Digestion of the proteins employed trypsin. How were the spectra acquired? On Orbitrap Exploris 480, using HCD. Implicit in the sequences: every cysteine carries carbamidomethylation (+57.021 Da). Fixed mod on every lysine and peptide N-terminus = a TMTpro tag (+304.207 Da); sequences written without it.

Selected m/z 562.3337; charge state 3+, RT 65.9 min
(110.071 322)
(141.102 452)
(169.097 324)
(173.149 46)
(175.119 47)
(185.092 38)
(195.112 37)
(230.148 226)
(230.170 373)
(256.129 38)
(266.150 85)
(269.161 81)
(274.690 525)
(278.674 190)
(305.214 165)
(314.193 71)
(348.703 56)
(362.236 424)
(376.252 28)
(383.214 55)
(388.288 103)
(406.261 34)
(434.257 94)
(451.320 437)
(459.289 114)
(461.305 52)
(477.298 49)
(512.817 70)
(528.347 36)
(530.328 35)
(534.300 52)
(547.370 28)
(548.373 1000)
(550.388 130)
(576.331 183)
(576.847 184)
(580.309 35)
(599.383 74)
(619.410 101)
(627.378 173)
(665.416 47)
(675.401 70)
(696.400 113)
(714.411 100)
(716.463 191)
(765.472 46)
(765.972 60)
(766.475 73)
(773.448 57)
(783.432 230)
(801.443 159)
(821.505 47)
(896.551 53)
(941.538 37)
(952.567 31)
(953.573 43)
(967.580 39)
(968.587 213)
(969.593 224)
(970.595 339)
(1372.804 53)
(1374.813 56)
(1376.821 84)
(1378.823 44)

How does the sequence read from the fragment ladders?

Charge 3+ and m/z 562.3337 put the neutral mass of the precursor at 1683.979 Da.

Take water plus a proton (19.018) as the start and read the y series from the C-terminus:
y1 451.320: +432.302 = K(+304.21)
y2 548.373: +97.053 = P
y3 619.410: +71.037 = A
y4 716.463: +97.053 = P
Taking the last y ion from MH+ leaves 968.52 = a gap (residues unknown)

The b-ion series, read from the N-terminus, with a start of 1.007 (one proton):
b1 362.236: +361.229 = G with the terminal +304.21
b2 459.289: +97.053 = P
b4 627.378: +168.089 = a gap consistent with A + P
b5 714.411: +87.033 = S
b6 801.443: +87.032 = S

Given the precursor mass, the b ion at 801.443 and the y ion at 716.463 break bonds that are 168.09 apart: a gap consistent with A + P

What the steps support is GP[gap 168.089]SS[gap 168.09]PAPK; they leave the rest open.

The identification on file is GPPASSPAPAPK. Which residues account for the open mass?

- PA: calculated 168.090, observed 168.089
- PA: calculated 168.090, observed 168.09
Peptide mass: 1683.981 Da (calculated).

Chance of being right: 99%
Interpreted peaks: 548.373 y2; 274.690 y2²⁺; 141.102 internal PA-CO; 451.320 y1; 362.236 b1; 169.097 internal PA; 783.432 b6-H2O; 716.463 y4; 627.378 b4; 305.214 intact tag; 801.443 b6; 459.289 b2; 696.400 b5-H2O; 619.410 y3; 714.411 b5; 266.150 internal PPA; 599.383 a4; 773.448 a6; 953.573 y7-H2O; 256.129 internal PAS; 185.092 internal SP; 195.112 internal PP; 528.347 a3